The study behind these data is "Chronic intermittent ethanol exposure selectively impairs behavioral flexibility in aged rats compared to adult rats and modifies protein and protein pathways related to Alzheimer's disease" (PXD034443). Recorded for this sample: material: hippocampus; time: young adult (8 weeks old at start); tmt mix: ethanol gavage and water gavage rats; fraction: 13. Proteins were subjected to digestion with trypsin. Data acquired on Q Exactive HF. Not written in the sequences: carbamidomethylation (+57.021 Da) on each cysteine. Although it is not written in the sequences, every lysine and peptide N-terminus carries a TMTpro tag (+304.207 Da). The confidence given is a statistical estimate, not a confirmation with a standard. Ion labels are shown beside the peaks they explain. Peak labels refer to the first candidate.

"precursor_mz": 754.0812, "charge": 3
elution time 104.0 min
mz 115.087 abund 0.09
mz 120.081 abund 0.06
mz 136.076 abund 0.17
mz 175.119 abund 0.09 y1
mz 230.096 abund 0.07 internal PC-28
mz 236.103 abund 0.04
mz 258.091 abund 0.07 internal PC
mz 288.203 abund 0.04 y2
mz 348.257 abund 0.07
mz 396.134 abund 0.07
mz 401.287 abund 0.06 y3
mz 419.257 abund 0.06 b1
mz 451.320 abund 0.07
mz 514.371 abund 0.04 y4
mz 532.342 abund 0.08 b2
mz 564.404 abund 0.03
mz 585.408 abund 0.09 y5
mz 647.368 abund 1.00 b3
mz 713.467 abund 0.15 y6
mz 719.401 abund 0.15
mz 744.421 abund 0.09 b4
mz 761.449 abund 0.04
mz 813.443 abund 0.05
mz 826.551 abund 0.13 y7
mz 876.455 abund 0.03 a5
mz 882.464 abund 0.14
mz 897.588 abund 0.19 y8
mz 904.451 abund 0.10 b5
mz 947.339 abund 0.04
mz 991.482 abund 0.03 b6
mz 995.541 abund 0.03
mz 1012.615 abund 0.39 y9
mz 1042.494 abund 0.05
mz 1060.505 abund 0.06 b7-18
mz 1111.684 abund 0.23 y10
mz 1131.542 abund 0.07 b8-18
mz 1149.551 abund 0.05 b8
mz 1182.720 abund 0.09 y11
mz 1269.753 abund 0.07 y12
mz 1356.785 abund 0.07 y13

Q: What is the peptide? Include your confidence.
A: NLDPCSSAVDALQALLLR (confident)

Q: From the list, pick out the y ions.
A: y1, y2, y3, y4, y5, y6, y7, y8, y9, y10, y11, y12 and y13.

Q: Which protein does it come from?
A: Maestro heat-like repeat family member 1 (Mroh1, A0A0G2JV05), residues 1259 to 1276.